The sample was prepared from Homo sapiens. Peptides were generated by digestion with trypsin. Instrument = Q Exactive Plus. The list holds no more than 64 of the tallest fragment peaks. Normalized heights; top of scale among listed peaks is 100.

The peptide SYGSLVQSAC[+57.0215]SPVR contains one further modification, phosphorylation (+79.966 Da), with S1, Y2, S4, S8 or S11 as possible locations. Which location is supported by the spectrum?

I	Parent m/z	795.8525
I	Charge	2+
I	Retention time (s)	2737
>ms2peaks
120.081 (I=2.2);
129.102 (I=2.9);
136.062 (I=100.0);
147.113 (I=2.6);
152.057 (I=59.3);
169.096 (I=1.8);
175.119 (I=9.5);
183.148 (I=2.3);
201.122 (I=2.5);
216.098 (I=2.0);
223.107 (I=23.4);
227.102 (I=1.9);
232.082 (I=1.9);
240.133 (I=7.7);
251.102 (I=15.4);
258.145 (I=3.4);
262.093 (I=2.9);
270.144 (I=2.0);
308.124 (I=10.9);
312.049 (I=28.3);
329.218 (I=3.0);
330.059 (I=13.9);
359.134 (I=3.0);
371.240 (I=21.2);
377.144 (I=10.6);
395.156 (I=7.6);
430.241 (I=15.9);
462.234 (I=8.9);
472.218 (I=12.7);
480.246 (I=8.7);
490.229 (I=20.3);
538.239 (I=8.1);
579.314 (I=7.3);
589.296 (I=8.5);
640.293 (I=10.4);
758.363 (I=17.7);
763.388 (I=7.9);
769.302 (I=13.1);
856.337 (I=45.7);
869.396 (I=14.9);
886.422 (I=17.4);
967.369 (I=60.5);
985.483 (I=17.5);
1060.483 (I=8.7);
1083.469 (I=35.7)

S11 carries the modification: SYGSLVQSAC[+57.0215]S[+79.9663]PVR. The evidence from y4 at 538.239 and y6 at 769.302 fits S11 and not S8. Judged by y6 at 769.302, y7 at 856.337 and y9 at 1083.469, the fit is to S11 and not to S4. The modification must be on S11, not on Y2, to fit b2 at 251.102, y7 at 856.337 and y9 at 1083.469.

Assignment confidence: 99%
Matched peaks:
175.12	y1
201.12	internal SL
216.10	internal QS
223.11	a2
240.13	internal GSL-18
251.10	b2
258.15	internal GSL
308.12	b3
371.24	y3
377.14	b4-18
395.16	b4
490.23	b5-18
538.24	y4
589.30	b6-18
758.36	y7-98
769.30	y6
856.34	y7
886.42	y8-98
967.37	y8-17
985.48	y9-98
1083.47	y9